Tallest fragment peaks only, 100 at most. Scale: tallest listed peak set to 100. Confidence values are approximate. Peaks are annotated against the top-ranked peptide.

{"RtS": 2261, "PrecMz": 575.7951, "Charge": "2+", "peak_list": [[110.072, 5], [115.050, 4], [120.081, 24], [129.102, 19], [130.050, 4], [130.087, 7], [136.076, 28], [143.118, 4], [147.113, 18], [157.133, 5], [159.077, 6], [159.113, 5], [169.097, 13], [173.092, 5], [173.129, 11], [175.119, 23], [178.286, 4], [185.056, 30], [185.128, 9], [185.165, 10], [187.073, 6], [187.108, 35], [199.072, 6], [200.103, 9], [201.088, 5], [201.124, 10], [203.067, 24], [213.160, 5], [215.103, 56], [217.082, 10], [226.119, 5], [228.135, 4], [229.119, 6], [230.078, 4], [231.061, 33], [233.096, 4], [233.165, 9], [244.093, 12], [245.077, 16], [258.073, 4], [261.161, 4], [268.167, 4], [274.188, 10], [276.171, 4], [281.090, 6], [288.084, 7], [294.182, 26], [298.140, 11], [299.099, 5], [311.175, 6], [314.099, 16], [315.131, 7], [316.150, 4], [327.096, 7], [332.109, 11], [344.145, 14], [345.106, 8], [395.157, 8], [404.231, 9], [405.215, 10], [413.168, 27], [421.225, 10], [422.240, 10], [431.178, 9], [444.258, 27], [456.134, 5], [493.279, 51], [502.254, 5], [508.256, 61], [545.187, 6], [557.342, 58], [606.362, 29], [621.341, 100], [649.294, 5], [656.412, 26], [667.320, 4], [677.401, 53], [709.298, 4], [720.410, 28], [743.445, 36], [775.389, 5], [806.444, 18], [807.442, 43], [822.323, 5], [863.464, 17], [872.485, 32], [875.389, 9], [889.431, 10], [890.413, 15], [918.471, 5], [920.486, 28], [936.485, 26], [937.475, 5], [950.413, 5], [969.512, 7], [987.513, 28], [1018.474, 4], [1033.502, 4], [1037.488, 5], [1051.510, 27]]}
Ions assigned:
y(1) 175.119
y(2) 274.188
y(3) 421.225
y(4) 508.256
y(5) 621.341
y(5) 2+ 311.175
y(6) 720.410
y(7) 807.442
y(8) 936.485
y(9) 1051.510
b(2) 215.103
b(3) 344.145
b(4) 431.178
y(4)-CH4SO 444.258
y(5)-CH4SO 557.342
y(6)-CH4SO 656.412
y(7)-CH4SO 743.445
y(8)-CH4SO 872.485
y(8)-H2O 918.471
y(9)-CH4SO 987.513
y(9)-H2O 1033.502
b(4)-H2O 413.168
a(2) 187.108
a(3) 316.150
internal-DES-H2O 314.099
internal-DES 332.109
ID: VDESVLSM(+15.99)VR - confident
Modified residues: oxidation on M8 | Molecular formula: C47H83N13O18S | Calculated monoisotopic mass: 1149.5700 Da | Intensity explained: 47% | Residues the ladder does not order: none

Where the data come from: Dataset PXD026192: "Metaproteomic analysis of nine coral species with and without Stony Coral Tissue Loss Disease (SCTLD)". The digestion used trypsin. The spectra were recorded on Orbitrap Fusion Lumos.